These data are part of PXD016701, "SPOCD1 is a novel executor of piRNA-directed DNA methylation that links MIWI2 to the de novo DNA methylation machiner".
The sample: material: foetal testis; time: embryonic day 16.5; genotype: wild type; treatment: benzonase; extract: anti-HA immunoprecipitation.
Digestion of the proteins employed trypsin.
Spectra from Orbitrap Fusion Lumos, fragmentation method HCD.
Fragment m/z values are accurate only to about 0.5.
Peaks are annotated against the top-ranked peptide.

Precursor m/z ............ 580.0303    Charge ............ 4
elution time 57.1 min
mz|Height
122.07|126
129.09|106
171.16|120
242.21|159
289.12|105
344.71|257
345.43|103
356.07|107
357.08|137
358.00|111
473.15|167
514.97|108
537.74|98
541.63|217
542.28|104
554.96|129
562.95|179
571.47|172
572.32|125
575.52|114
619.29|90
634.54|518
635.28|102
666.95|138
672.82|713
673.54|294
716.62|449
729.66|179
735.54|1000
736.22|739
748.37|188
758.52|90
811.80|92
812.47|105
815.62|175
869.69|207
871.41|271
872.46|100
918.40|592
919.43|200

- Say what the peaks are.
  473.15 = y4, 344.71 = y6²⁺, 918.40 = y8, 811.80 = y15²⁺, 869.69 = y16²⁺, 634.54 = y17³⁺, 672.82 = y18³⁺, 716.62 = y19³⁺, 735.54 = y20³⁺, 171.16 = b2, 815.62 = b15²⁺, 562.95 = b10-H2O²⁺, 575.52 = precursor-H2O⁴⁺, 919.43 = y8 iso1

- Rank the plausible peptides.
  LGMDYDGRPHSGLDDSKNIAR (prob. 0.99)

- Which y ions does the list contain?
  y4, y6, y8, y15, y16, y17, y18, y19 and y20.

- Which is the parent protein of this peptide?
  3'-5' exoribonuclease 1 (Eri1, Q7TMF2), residues 280 to 300.